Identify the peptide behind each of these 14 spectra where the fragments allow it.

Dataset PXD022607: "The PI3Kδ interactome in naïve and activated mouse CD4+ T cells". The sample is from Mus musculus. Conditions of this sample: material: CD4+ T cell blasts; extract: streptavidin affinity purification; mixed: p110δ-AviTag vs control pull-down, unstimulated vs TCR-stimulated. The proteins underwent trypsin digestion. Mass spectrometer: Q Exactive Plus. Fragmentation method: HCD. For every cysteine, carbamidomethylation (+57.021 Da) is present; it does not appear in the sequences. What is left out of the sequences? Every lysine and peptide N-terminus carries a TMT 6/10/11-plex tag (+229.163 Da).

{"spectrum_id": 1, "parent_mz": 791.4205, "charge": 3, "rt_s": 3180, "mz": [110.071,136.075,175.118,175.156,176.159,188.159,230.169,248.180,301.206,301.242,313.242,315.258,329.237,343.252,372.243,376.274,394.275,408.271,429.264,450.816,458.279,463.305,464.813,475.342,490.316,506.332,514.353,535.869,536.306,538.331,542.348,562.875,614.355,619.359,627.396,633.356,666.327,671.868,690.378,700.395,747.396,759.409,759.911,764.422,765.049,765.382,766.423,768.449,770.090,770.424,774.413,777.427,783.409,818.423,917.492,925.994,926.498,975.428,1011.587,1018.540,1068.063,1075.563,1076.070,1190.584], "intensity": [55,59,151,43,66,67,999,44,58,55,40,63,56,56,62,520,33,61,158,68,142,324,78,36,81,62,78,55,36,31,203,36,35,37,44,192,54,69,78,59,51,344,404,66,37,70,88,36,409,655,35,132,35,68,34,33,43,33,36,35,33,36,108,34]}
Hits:
* IDKLM(ox)IEM(diox)DGTENK | very likely
Formula: C92[13C]12H177N20[15N]3O34S2; Residues the ladder does not order: I6-D9, G10-T11
What each peak is: 230.169 (tag ion), 770.424 (parent-CH4SO+++ M+1), 376.274 (y1), 770.090 (parent-CH4SO+++), 759.409 (y5-H2O), 458.279 (b2), 777.427 (y5), 490.316 (y2), 464.813 (b4++), 818.423 (b10-NH3++), 315.258 (a1), 408.271 (b3++), 343.252 (b1), 619.359 (y3), 538.331 (b5++)

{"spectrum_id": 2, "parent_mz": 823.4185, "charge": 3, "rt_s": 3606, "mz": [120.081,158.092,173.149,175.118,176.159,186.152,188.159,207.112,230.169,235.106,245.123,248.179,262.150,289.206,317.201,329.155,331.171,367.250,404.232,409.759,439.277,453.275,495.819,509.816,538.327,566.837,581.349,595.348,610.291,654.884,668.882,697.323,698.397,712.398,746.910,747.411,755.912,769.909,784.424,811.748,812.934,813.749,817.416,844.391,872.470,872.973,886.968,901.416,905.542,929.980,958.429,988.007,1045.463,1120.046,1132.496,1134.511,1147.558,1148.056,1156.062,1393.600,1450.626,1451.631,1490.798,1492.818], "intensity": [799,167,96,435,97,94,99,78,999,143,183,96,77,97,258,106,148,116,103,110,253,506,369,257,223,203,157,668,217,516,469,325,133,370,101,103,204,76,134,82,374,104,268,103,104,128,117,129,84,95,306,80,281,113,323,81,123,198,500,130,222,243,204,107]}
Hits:
* SSKGSLGGGFSSGGFSGGSFSR | near certain
Formula: C101[13C]8H168N28[15N]2O35; Species: Homo sapiens; Residues the ladder does not order: K3-G4, G17-F20
What each peak is: 230.169 (tag ion), 120.081 (imm. F), 595.348 (b9++), 453.275 (b5++), 668.882 (b10++), 175.118 (y1), 812.934 (b14++), 712.398 (b11++), 697.323 (y7), 1132.496 (y12), 958.429 (y10), 1045.463 (y11), 817.416 (parent-H2O+++), 317.201 (b1), 509.816 (b6++), 1451.631 (y16 M+1), 538.327 (b7++), 1450.626 (y16), 610.291 (y6), 755.912 (b12++), 566.837 (b8++), 245.123 (y2-NH3), 158.092 (y1-NH3), 235.106 (int. FS), 784.424 (b13++), 1393.600 (y15), 901.416 (y9), 409.759 (b4++), 1492.818 (b12-H2O), 404.232 (b2), 747.411 (b12-H2O++ M+1), 844.391 (y8), 746.910 (b12-H2O++), 289.206 (a1), 929.980 (b16++), 905.542 (b5), 207.112 (int. FS-CO), 262.150 (y2)

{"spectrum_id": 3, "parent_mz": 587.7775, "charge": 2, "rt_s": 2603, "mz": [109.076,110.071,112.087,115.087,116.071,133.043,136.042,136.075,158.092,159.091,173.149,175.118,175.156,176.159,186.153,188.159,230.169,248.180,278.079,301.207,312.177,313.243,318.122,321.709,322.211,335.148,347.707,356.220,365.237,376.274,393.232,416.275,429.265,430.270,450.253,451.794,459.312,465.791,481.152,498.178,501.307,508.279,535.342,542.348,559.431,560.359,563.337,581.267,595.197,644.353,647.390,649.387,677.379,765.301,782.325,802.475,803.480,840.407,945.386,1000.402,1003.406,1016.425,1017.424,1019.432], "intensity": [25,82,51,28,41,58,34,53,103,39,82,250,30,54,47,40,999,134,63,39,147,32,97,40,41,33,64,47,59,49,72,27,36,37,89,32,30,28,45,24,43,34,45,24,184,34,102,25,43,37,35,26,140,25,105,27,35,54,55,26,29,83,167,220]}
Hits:
* YGLNM(diox)CR | very likely
Formula: C45[13C]4H80N13[15N]O15S2; Species: Mus musculus; Residues the ladder does not order: none
What each peak is: 230.169 (tag ion), 175.118 (y1), 677.379 (b4), 782.325 (y6), 158.092 (y1-NH3), 563.337 (b3), 318.122 (y2-NH3), 450.253 (b2), 393.232 (b1), 365.237 (a1), 133.043 (imm. C(cam)), 840.407 (b5), 136.075 (imm. Y), 112.087 (imm. R-NH3), 535.342 (a3), 481.152 (y3-NH3), 595.197 (y4-NH3), 335.148 (y2), 649.387 (a4), 765.301 (y6-NH3), 498.178 (y3)

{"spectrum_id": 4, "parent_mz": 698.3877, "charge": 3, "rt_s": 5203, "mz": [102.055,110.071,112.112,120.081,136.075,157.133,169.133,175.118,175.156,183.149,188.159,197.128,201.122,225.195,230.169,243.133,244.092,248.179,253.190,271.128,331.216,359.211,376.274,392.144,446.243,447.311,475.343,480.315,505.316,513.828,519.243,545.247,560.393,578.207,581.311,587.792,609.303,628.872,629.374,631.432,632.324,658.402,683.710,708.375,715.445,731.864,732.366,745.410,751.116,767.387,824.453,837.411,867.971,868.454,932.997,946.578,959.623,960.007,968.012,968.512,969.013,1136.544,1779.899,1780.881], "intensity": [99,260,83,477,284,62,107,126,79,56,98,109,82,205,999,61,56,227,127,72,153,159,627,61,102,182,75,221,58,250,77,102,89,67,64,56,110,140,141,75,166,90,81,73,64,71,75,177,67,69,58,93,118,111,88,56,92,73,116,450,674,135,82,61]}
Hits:
* ESYVETELIFALAK with a sodium ion in place of a proton (+21.982 Da) (unlocalised) | very likely
What each peak is: 230.169 (tag ion), 376.274 (y1), 120.081 (imm. F), 136.075 (imm. Y), 447.311 (y2), 359.211 (b1), 331.216 (a1), 629.374 (y9++ M+1), 628.872 (y9++), 867.971 (y13++), 609.303 (b3), 446.243 (b2), 102.055 (imm. E), 837.411 (b5), 560.393 (y3), 631.432 (y4), 708.375 (b4), 581.311 (a3), 824.453 (y12++)

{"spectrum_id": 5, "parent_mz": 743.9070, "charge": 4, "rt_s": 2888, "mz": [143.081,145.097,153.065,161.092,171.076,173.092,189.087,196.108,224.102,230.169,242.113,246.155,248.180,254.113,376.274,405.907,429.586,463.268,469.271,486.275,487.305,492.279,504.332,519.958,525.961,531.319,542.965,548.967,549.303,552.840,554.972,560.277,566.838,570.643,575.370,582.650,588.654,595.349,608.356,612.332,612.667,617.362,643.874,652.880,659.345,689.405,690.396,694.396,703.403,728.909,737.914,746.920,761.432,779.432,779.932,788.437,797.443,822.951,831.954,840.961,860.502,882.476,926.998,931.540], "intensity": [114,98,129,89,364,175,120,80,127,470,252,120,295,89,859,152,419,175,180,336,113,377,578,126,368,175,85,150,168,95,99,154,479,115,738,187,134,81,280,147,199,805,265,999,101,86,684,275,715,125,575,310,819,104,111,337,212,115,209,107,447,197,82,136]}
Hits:
* KGTTTNATATSTSTASTAVADAQK via the M+1 peak | near certain
Formula: C115[13C]12H218N31[15N]3O46; Species: Mus musculus; Residues the ladder does not order: K1-N6, T14-A15, S16-T17
What each peak is: 652.880 (b9++), 376.274 (y1), 761.432 (y5), 617.362 (b8++), 575.370 (y3), 703.403 (b10++), 690.396 (y4), 504.332 (y2), 737.914 (b11-H2O++), 566.838 (b7++), 230.169 (tag ion), 860.502 (y6), 171.076 (int. TS-H2O), 788.437 (b12-H2O++), 746.920 (b11++), 608.356 (b8-H2O++), 694.396 (b10-H2O++), 643.874 (b9-H2O++), 797.443 (b12++), 831.954 (b13-H2O++), 882.476 (b14-H2O++), 173.092 (int. AT), 531.319 (b6++), 931.540 (y7), 189.087 (int. TS), 487.305 (y2-NH3), 840.961 (b13++), 145.097 (int. AT-CO), 161.092 (int. TS-CO), 926.998 (b15++)

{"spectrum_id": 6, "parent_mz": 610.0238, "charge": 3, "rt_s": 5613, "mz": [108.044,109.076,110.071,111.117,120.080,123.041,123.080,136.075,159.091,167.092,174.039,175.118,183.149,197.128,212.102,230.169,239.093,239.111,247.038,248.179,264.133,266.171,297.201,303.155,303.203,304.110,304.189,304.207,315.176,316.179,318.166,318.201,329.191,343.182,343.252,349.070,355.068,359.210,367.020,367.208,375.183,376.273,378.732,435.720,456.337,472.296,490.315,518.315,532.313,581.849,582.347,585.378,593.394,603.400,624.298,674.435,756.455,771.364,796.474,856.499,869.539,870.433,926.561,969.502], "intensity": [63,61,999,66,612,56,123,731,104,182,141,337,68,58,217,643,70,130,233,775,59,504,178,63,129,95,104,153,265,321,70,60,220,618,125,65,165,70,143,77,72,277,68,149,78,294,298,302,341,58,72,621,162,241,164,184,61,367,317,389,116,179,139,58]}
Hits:
* AYCFVVALALNK via the M+1 peak | near certain
Formula: C80[13C]8H141N17[15N]2O20S; Species: Mus musculus; Residues the ladder does not order: A1-C3, A7-L8
What each peak is: 136.075 (imm. Y), 230.169 (tag ion), 120.080 (imm. F), 771.364 (b4), 490.315 (y2), 376.273 (y1), 603.400 (y3), 674.435 (y4), 870.433 (b5), 624.298 (b3), 969.502 (b6)

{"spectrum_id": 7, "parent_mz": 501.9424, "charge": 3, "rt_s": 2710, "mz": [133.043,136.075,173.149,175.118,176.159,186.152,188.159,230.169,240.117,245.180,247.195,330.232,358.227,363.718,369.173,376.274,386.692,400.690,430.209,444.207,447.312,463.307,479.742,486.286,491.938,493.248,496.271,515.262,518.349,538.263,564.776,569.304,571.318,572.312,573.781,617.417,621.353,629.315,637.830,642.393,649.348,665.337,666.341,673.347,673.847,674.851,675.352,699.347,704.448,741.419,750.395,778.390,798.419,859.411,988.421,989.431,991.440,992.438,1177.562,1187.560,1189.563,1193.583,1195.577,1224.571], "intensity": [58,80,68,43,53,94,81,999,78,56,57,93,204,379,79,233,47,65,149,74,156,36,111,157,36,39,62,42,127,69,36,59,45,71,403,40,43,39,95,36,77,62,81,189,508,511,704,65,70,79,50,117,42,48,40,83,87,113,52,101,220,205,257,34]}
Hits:
* QQYESVAAK, carrying a sodium ion in place of a proton (+21.982 Da) at an undetermined site | very likely
Species: Mus musculus
What each peak is: 230.169 (tag ion), 376.274 (y1), 358.227 (b1), 486.286 (b2), 447.312 (y2), 518.349 (y3), 330.232 (a1), 136.075 (imm. Y), 649.348 (b3), 704.448 (y5), 496.271 (parent-NH3+++), 621.353 (a3), 617.417 (y4)

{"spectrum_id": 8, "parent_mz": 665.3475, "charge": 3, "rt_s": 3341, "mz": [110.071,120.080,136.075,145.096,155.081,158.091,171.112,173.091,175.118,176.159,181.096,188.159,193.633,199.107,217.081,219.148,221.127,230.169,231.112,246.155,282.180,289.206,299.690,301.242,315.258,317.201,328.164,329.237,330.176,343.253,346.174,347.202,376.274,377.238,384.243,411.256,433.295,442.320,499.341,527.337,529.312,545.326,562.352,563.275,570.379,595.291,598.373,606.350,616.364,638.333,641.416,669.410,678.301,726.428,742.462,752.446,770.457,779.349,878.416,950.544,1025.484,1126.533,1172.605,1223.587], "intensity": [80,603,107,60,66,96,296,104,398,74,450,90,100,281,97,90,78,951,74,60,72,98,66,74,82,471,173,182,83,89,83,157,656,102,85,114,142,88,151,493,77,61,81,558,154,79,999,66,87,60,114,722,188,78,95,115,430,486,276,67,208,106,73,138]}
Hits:
* SPLAATPTFVTDSETAR via the M+1 peak | near certain
Formula: C84[13C]4H142N21[15N]O30; Species: Mus musculus; Residues the ladder does not order: P2-L3, S13-E14
What each peak is: 598.373 (b4), 230.169 (tag ion), 669.410 (b5), 120.080 (imm. F), 563.275 (y5), 527.337 (b3), 779.349 (y7), 317.201 (b1), 181.096 (int. TP-H2O), 770.457 (b6), 175.118 (y1), 171.112 (int. TP-CO), 199.107 (int. TP), 878.416 (y8), 1025.484 (y9), 678.301 (y6), 328.164 (int. PTF-H2O), 347.202 (y3), 570.379 (a4), 499.341 (a3), 1223.587 (y11), 752.446 (b6-H2O), 641.416 (a5), 1126.533 (y10), 173.091 (int. AT), 289.206 (a1), 217.081 (int. TD), 158.091 (y1-NH3), 742.462 (a6), 330.176 (y3-NH3), 346.174 (int. PTF), 282.180 (int. PLA), 950.544 (b8-H2O), 155.081 (int. AT-H2O), 246.155 (y2), 145.096 (int. AT-CO)

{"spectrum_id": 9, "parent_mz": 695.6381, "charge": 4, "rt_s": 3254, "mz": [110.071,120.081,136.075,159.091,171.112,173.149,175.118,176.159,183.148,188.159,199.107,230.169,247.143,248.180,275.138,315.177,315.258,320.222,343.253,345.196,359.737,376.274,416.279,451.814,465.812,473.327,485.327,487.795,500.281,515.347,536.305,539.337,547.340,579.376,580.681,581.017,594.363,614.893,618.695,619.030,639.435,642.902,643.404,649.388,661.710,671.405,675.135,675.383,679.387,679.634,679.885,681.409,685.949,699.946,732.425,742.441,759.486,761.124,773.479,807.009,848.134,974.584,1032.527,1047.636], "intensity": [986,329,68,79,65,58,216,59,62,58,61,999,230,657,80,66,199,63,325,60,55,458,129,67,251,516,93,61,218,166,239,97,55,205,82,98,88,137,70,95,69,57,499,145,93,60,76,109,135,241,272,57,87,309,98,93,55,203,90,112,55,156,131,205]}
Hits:
* MKLVVQAGLFHGNEM(ox)LCK via the M+1 peak | very likely
* MKLVVQAGLFHGN(deam)EM(ox)LCK | long shot
Formula: C115[13C]12H211N28[15N]3O31S3; Residues the ladder does not order: M1-K2, H11-G12
What each peak is (first sequence): 230.169 (tag ion), 110.071 (imm. H), 643.404 (b8++), 376.274 (y1), 120.081 (imm. F), 699.946 (b9++), 679.885 (parent-CH4SO++++ M+2), 465.812 (b4++), 679.634 (parent-CH4SO++++ M+1), 536.305 (y2), 579.376 (b6++), 515.347 (b5++), 649.388 (y3), 614.893 (b7++), 679.387 (parent-CH4SO++++), 1032.527 (y7-CH4SO), 416.279 (b3++), 581.017 (b12+++ M+1), 732.425 (y4-CH4SO), 619.030 (b13+++ M+1), 661.710 (b14+++), 773.479 (b10++), 580.681 (b12+++), 618.695 (b13+++), 359.737 (b2++)

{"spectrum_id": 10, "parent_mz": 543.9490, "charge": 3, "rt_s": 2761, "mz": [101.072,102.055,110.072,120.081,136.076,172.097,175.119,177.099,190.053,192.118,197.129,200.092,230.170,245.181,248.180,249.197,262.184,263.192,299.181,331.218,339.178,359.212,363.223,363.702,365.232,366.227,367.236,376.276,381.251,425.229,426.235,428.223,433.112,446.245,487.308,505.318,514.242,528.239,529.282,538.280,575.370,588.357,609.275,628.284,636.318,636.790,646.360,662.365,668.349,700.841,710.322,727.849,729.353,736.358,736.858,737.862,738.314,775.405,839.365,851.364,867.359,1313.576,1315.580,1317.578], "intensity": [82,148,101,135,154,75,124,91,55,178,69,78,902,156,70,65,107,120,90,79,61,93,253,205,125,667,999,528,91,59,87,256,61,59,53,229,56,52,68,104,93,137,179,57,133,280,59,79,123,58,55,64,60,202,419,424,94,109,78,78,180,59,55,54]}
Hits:
* ESLSEEEAQK with a sodium ion in place of a proton (+21.982 Da) (unlocalised) | very likely
Species: Mus musculus
What each peak is: 230.170 (tag ion), 376.276 (y1), 428.223 (y5++), 363.702 (y4++), 102.055 (imm. E), 636.318 (y9++), 775.405 (b5), 359.212 (b1), 575.370 (y3), 101.072 (imm. Q), 331.218 (a1), 646.360 (b4), 446.245 (b2), 487.308 (y2-NH3)

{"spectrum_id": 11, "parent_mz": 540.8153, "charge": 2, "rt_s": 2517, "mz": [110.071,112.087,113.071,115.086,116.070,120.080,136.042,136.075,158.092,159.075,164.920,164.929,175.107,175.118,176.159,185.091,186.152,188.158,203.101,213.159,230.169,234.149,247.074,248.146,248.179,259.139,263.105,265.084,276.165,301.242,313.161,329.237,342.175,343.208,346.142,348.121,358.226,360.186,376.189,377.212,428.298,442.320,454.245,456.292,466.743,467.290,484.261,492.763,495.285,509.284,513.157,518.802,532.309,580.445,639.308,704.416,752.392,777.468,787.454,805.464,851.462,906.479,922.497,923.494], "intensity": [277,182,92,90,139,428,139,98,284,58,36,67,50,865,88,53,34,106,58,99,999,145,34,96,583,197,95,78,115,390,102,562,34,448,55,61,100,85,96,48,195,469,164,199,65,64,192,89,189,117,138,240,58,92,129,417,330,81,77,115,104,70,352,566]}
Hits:
* VIVM(diox)TTR | very likely
Formula: C43[13C]4H86N11[15N]O14S; Residues the ladder does not order: V3-M4
What each peak is: 230.169 (tag ion), 175.118 (y1), 329.237 (b1), 442.320 (b2), 704.416 (b4), 301.242 (a1), 752.392 (y6), 158.092 (y1-NH3), 259.139 (y2-NH3), 112.087 (imm. R-NH3), 639.308 (y5), 805.464 (b5), 276.165 (y2), 376.189 (int. IVM(diox)), 360.186 (y3-NH3), 777.468 (a5), 787.454 (b5-H2O), 377.212 (y3)

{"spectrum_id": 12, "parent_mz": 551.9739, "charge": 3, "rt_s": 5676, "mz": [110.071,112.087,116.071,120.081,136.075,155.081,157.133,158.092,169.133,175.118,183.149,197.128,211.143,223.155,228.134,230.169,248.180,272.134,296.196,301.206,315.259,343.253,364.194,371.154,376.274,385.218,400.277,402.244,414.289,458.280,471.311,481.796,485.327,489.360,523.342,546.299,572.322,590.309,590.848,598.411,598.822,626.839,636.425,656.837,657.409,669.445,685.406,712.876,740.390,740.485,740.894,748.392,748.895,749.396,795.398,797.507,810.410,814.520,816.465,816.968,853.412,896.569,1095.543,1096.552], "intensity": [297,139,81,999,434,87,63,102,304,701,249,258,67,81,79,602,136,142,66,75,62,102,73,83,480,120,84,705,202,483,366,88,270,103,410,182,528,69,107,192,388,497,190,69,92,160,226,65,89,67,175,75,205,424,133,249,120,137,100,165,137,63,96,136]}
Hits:
* LDNLVAIFDINR with a sodium ion in place of a proton (+21.982 Da) (unlocalised) | very likely
What each peak is: 120.081 (imm. F), 402.244 (y3), 175.118 (y1), 230.169 (tag ion), 572.322 (b3), 458.280 (b2), 598.822 (y10++), 685.406 (b4), 546.299 (parent-NH3+++), 272.134 (y2-NH3), 112.087 (imm. R-NH3), 853.412 (y7-NH3), 385.218 (y3-NH3), 158.092 (y1-NH3), 343.253 (b1), 657.409 (a4), 590.309 (y10-NH3++), 315.259 (a1)

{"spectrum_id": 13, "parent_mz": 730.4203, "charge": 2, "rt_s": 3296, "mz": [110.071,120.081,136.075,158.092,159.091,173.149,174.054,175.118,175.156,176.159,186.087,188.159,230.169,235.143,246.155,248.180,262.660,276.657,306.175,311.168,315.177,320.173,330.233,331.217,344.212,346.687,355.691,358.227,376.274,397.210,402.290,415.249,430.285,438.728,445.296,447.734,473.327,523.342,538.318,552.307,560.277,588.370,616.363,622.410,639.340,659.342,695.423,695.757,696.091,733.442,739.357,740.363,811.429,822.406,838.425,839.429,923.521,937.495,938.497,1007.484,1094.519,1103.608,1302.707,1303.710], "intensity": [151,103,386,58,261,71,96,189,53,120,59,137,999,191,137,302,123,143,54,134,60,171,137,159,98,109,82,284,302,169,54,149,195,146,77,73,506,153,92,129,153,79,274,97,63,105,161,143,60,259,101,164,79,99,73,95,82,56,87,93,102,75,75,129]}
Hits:
* QYW(diox)VVFK | likely
What each peak is: 230.169 (tag ion), 136.075 (imm. Y), 376.274 (y1), 358.227 (b1), 159.091 (imm. W), 523.342 (y2), 330.233 (a1), 120.081 (imm. F), 739.357 (b3), 622.410 (y3), 838.425 (b4), 937.495 (b5)

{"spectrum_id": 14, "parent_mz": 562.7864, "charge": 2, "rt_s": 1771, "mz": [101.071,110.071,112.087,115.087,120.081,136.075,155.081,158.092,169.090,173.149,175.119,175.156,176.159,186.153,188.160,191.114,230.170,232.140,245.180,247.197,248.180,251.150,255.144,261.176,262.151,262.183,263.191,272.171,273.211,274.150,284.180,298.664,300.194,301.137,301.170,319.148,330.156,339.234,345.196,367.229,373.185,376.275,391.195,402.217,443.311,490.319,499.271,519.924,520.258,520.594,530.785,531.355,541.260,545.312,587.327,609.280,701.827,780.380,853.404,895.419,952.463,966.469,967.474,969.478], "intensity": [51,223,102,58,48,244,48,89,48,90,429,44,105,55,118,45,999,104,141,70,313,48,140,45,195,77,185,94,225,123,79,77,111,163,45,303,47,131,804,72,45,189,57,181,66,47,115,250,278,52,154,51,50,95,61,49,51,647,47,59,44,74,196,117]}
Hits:
* N(deam)GPPPCPR | near certain
Formula: C45[13C]4H78N13[15N]O14S; Species: Mus musculus; Residues the ladder does not order: P4-C6
What each peak is: 230.170 (tag ion), 345.196 (b1), 780.380 (y7), 175.119 (y1), 402.217 (b2), 255.144 (y2-NH3), 499.271 (b3), 112.087 (imm. R-NH3), 272.171 (y2), 158.092 (y1-NH3), 609.280 (y5-NH3), 853.404 (b6)